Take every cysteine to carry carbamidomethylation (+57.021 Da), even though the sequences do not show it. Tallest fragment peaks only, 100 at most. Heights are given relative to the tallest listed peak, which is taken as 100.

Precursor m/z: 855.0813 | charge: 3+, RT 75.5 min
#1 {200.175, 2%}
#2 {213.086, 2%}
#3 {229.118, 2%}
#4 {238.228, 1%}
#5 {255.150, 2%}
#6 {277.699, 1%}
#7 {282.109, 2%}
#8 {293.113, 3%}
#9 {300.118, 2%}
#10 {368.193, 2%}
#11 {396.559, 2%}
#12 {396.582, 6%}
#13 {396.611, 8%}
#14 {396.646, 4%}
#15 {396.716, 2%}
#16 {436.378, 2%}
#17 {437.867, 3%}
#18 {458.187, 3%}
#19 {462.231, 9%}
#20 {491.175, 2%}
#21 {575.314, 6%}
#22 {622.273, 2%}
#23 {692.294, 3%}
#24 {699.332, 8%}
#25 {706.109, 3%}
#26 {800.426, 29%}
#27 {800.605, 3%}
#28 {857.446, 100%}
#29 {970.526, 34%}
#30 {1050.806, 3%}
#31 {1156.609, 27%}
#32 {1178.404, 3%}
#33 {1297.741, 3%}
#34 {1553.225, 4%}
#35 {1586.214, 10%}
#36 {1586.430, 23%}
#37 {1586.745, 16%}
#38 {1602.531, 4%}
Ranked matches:
  IDYETSPDSSALQWLGPQLTADR (probable)
Calculated monoisotopic mass: 2562.2238 Da
Matched intensity: 65%
Bond coverage: 8 of 22
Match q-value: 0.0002
From protein: Leukotriene A4 hydrolase (M01 family) (G4M023)
Order not fixed by the main ion series: I1-D2, Y3-T5, S6-Q13, P17-Q18, T20-R23
Peak annotations:
* 462.23 = y4
* 575.31 = y5
* 800.43 = y7
* 857.45 = y8
* 970.53 = y9
* 1156.61 = y10
* 229.12 = b2
* 622.27 = b5
* 213.09 = internal PD
* 282.11 = internal SPD-H2O
* 293.11 = internal YE
* 300.12 = internal SPD
* 458.19 = internal PDSSA

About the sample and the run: Sample from Schistosoma mansoni. The sample: material: esophageal fragment of adult worm; time: adult, 45 days after mouse infection. The digestion used trypsin. MS used: Q Exactive HF.